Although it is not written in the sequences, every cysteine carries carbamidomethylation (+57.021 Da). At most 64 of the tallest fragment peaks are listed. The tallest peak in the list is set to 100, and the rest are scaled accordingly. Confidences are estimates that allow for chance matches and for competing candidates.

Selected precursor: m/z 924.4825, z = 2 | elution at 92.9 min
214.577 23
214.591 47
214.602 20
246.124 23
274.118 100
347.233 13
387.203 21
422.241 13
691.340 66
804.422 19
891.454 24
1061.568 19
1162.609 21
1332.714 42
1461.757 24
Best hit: SWIEGLTGLSIGPDFQK
Confidence: 99%
Modified residues: none
Formula: C85H130N20O26
Precursor mass error: +2.1 ppm
Share of listed intensity explained: 78%
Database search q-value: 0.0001
Interpreted peaks:
214.577 23 n/a
214.591 47 n/a
214.602 20 n/a
246.124 23 a2
274.118 100 b2
347.233 13 n/a
387.203 21 b3
422.241 13 y3
691.340 66 y6
804.422 19 y7
891.454 24 y8
1061.568 19 y10
1162.609 21 y11
1332.714 42 y13
1461.757 24 y14

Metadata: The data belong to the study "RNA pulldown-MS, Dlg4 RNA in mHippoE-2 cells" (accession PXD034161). The sample derives from Mus musculus. Proteins were cut into peptides with trypsin. These spectra were measured on Q Exactive HF.